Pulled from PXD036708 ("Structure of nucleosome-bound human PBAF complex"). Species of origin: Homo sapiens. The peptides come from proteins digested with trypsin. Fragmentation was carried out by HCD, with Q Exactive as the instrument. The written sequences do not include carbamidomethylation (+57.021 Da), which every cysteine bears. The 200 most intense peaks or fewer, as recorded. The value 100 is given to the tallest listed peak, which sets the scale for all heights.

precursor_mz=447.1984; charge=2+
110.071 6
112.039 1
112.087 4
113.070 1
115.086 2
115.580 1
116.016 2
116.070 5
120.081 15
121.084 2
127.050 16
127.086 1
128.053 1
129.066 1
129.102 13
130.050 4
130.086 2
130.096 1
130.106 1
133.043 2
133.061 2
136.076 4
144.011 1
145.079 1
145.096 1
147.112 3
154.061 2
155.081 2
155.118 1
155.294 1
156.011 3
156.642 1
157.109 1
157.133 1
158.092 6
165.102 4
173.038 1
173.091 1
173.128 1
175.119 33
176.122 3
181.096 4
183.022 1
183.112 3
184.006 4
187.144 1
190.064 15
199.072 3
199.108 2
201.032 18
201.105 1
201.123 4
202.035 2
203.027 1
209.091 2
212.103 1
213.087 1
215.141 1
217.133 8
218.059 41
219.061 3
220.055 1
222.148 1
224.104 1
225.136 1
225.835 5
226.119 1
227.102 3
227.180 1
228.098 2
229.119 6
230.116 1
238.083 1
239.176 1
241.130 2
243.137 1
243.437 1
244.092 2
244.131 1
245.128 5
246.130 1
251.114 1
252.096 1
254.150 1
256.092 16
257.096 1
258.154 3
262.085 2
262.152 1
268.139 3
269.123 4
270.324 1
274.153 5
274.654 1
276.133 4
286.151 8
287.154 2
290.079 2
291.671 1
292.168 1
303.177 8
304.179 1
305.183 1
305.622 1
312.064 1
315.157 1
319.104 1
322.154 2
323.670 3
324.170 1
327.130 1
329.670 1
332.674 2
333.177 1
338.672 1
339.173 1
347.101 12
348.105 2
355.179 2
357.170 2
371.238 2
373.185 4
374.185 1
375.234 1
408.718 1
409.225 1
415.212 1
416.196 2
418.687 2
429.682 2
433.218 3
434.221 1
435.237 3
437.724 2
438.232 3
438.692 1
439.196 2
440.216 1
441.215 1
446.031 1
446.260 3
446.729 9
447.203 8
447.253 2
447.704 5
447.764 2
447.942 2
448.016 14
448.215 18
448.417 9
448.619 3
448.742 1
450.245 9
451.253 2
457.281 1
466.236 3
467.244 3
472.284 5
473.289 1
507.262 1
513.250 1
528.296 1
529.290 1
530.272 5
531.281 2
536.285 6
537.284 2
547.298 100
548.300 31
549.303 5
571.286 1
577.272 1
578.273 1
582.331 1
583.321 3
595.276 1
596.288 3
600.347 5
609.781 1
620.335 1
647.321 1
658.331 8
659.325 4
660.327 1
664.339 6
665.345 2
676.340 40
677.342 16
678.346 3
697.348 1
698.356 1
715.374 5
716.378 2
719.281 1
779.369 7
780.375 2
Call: GCEPFQR 99%
PTMs: only the fixed ones
Formula: C37H56N12O12S
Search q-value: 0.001
Protein match: AT-rich interactive domain-containing protein 2 (ARID2, Q68CP9)
Precursor neutral mass: 892.382 Da
Peptide ends: one end was not made by the enzyme
Interpreted peaks:
* 547.30 = y4
* 218.06 = b2
* 676.34 = y5
* 175.12 = y1
* 548.30 = y4 M+1
* 677.34 = y5 M+1
* 120.08 = imm F
* 190.06 = a2
* 347.10 = b3
* 450.25 = y3
* 303.18 = y2
* 217.13 = PF-CO internal
* 658.33 = y5-H2O
* 286.15 = y2-NH3
* 158.09 = y1-NH3
* 274.15 = y4++
* 530.27 = y4-NH3
* 245.13 = PF internal
* 549.30 = y4 M+2
* 112.09 = imm R-NH3
* 373.19 = PFQ internal
* 276.13 = FQ internal
* 219.06 = b2 M+1
* 433.22 = y3-NH3
* 678.35 = y5 M+2
* 227.10 = EP internal
* 176.12 = y1 M+1
* 418.69 = y6++
* 209.09 = EP-H2O internal
* 133.04 = imm C(cam)
* 199.11 = EP-CO internal
* 290.08 = CE internal
* 451.25 = y3 M+1
* 348.11 = b3 M+1
* 287.15 = y2-NH3 M+1
* 121.08 = imm F M+1
* 262.09 = CE-CO internal
* 304.18 = y2 M+1
* 157.11 = y1-H2O
* 246.13 = PF internal M+1
* 329.67 = y5-H2O++
* 529.29 = y4-H2O
* 338.67 = y5++
* 719.28 = b6
* 274.65 = y4++ M+1
* 319.10 = a3
* 374.19 = PFQ internal M+1
* 434.22 = y3-NH3 M+1
* 305.18 = y2 M+2